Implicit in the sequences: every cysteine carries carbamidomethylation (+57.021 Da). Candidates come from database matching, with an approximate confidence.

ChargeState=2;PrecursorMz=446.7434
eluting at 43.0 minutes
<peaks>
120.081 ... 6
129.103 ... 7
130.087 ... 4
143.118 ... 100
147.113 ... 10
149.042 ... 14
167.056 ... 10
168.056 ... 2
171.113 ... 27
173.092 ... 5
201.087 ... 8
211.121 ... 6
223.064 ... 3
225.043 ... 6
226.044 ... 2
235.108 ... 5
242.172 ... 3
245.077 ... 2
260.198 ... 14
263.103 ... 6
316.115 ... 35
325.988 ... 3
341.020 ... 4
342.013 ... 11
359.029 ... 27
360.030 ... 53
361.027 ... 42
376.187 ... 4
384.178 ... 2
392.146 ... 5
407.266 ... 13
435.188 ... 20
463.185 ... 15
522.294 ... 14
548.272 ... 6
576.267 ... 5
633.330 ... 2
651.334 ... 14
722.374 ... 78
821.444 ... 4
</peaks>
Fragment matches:
m/z 120.081: Imm-F
m/z 129.103: y1-H2O
m/z 130.087: y1-NH3
m/z 143.118: a2
m/z 147.113: y1
m/z 171.113: b2
m/z 173.092: AE-CO internal
m/z 201.087: AE internal
m/z 235.108: DF-CO internal
m/z 245.077: ED internal
m/z 260.198: y2
m/z 263.103: DF internal
m/z 316.115: AED internal
m/z 376.187: DFL internal
m/z 392.146: EDF internal
m/z 407.266: y3
m/z 463.185: AEDF internal
m/z 522.294: y4
m/z 633.330: y5-H2O
m/z 651.334: y5
m/z 722.374: y6
m/z 821.444: y7
Ranked matches:
* AVAEDFLK: 0.99
Modifications: none | Molecular formula: C41H65N9O13 | Matched intensity: 63% | Cleavages seen: 7 of 7 | Organism: Brucella abortus

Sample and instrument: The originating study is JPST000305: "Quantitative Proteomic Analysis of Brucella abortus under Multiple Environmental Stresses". Taxon: Brucella abortus. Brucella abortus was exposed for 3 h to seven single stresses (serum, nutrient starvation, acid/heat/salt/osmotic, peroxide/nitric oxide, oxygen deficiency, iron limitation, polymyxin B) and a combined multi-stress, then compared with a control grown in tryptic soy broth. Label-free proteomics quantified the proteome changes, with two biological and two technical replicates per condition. Experimental condition: strain: 104-M; material: cells. enzyme=trypsin. Spectra from Q Exactive.